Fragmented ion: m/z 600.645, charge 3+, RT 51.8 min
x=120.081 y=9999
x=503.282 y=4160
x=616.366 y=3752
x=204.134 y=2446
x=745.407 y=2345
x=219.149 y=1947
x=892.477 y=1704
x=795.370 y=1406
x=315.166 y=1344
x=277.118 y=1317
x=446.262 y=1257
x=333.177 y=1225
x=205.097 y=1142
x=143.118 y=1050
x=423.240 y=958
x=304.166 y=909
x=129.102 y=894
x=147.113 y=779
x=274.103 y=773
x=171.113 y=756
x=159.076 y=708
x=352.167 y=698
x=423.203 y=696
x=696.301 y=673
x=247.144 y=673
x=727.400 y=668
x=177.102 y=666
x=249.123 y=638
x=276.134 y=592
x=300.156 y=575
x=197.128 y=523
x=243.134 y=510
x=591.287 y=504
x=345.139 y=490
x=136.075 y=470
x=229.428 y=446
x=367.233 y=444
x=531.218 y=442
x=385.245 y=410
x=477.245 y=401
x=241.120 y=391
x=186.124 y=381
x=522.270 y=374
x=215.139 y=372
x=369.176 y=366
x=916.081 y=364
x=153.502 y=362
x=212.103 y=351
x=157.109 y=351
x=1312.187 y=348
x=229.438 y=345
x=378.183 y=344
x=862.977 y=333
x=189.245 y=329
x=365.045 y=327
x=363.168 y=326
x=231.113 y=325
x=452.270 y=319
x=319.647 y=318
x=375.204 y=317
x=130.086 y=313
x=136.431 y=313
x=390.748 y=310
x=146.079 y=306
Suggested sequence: VFGFASADLFEIGLEGK 99%
Chemical formula: C85H126N18O25; Matched intensity: 81%; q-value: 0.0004; Order not shown by the fragments: V1-F2, F4-A5, S6-D8
Labelled peaks: 120.08 immonium F | 129.10 y(1)-H2O | 130.09 y(1)-NH3 | 143.12 internal IG-CO | 147.11 y(1) | 159.08 internal AS | 171.11 internal IG | 177.10 internal FG-CO | 186.12 y(2)-H2O | 204.13 y(2) | 205.10 internal FG | 215.14 internal EI-CO | 219.15 a(2) | 243.13 internal EI | 247.14 b(2) | 249.12 internal FE-CO | 274.10 internal SAD | 276.13 internal GFA | 277.12 internal FE | 300.16 internal ADL | 304.17 b(3) | 315.17 y(3)-H2O | 333.18 y(3) | 345.14 internal ASAD | 352.17 internal FGF | 363.17 internal GFAS | 423.20 internal FGFA | 446.26 y(4) | 503.28 y(5) | 522.27 b(5) | 591.29 b(6)-H2O | 616.37 y(6) | 727.40 y(7)-H2O | 745.41 y(7) | 795.37 b(8) | 892.48 y(8)

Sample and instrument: Proteolysis: trypsin. Data acquired on Q Exactive.